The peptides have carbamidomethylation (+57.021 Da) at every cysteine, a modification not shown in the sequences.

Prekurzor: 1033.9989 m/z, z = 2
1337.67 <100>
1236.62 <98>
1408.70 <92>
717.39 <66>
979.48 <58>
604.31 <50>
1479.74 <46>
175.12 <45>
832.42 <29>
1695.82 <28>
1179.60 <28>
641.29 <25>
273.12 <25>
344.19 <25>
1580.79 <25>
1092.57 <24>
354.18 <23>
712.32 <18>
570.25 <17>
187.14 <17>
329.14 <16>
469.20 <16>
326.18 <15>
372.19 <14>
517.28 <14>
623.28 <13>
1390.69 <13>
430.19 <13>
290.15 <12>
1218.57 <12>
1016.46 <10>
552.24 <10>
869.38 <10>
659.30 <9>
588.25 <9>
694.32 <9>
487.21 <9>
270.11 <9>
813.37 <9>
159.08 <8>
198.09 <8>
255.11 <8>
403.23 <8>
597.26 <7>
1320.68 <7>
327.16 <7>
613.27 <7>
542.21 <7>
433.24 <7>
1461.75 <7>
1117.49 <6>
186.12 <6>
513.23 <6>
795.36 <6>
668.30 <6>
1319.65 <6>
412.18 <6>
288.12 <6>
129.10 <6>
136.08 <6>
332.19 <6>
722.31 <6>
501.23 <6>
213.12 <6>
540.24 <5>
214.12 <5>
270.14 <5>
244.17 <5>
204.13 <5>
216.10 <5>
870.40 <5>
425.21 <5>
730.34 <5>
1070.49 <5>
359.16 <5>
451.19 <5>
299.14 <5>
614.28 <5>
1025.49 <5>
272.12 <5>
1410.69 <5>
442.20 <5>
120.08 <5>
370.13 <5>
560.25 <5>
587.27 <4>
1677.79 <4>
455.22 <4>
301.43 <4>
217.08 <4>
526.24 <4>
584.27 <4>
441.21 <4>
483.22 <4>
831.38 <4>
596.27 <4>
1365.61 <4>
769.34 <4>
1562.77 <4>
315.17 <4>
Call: GTGGVDTAATGSIFDISNLDR, very strong
PTMs: none; Chemical formula: C86H139N25O34; Calculated monoisotopic mass: 2065.9916 Da; Precursor mass error: -4.1 ppm; Share of listed intensity explained: 76%; Cleavages seen: 19 of 20; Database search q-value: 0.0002; Protein: Creatine kinase U-type, mitochondrial (CKMT1B, A0A9L0RPV2); Residues: 378-398; Species: Equus caballus; Observed mass: 2065.983 Da; Order taken from the database: G1-T2
Identified fragments: 120.08: F immonium, 159.08: b2, 175.12: y1, 198.09: b3-H2O, 214.12: internal GGV, 216.10: b3, 217.08: internal DT, 255.11: b4-H2O, 270.11: internal DTA-H2O, 272.12: internal GVD, 273.12: b4, 288.12: internal DTA, 290.15: y2, 315.17: internal ISN, 329.14: internal GGVD, 344.19: a5, 354.18: b5-H2O, 359.16: internal DTAA, 372.19: b5, 403.23: y3, 430.19: internal DISN, 469.20: b6-H2O, 487.21: b6, 517.28: y4, 570.25: b7-H2O, 587.27: y5-NH3, 604.31: y5, 641.29: b8-H2O, 659.30: b8, 712.32: b9-H2O, 717.39: y6, 730.34: b9, 813.37: b10-H2O, 831.38: b10, 832.42: y7, 870.40: b11-H2O, 979.48: y8, 1025.49: parent-NH3²⁺, 1092.57: y9, 1179.60: y10, 1236.62: y11, 1319.65: y12-H2O, 1337.67: y12, 1390.69: y13-H2O, 1408.70: y13, 1479.74: y14, 1562.77: y15-H2O, 1580.79: y15, 1695.82: y16

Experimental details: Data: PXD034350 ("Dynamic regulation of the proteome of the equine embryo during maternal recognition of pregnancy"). Organism of origin: Equus caballus. Conditions of this sample: material: embryo (conceptus). The protease here was trypsin. The instrument was Q Exactive HF, and the fragmentation method was HCD.